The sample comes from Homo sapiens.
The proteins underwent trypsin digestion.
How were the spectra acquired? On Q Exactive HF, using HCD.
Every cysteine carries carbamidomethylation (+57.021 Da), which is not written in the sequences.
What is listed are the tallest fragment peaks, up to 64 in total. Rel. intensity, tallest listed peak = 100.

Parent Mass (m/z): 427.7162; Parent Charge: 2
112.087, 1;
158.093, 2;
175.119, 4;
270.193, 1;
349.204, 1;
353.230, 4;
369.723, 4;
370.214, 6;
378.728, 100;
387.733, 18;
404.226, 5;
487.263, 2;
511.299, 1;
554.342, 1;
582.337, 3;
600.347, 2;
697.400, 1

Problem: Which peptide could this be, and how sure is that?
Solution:
- RIT[+79.9663]SAAR, 98%

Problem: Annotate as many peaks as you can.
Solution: 378.728 -> parent-H3PO4++; 404.226 -> y4; 175.119 -> y1; 353.230 -> b3-H3PO4; 582.337 -> b6-H3PO4; 600.347 -> y6-H3PO4; 487.263 -> y5-H3PO4; 158.093 -> y1-NH3; 511.299 -> b5-H3PO4; 112.087 -> R-NH3 immonium; 270.193 -> b2

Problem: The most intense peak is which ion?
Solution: m/z: 378.728 | Ion: parent-H3PO4++ | Description: the whole peptide after loss of phosphoric acid

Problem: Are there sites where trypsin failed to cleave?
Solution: No cut occurred after R1, so the count is 1.